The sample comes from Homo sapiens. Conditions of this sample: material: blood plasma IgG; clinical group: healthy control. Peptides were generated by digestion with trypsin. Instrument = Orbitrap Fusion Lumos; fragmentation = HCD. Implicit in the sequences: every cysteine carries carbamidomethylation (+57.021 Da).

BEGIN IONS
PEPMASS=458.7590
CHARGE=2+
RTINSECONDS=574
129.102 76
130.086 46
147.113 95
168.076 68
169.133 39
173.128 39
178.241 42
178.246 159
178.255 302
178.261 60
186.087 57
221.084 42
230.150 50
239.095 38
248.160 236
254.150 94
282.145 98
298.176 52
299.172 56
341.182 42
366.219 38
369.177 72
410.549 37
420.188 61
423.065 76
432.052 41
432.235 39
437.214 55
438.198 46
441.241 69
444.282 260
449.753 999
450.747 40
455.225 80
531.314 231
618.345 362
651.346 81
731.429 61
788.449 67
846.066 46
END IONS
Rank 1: QGLSSPVTK 0.99
Modified residues: none
Molecular formula: C39H69N11O14
Monoisotopic mass: 915.5025 Da
Termini: one end was not made by the enzyme
Order not shown by the fragments: P6-V7
Annotation:
mz,ion
129.102,y1-H2O
130.086,y1-NH3
147.113,y1
168.076,b2-H2O
186.087,b2
230.150,y2-H2O
248.160,y2
282.145,b3-NH3
298.176,internal-PVT
299.172,b3
366.219,y7++
369.177,b4-NH3
444.282,y4
449.753,precursor-H2O++
455.225,b5-H2O
531.314,y5
618.345,y6
651.346,b7-H2O
731.429,y7
788.449,y8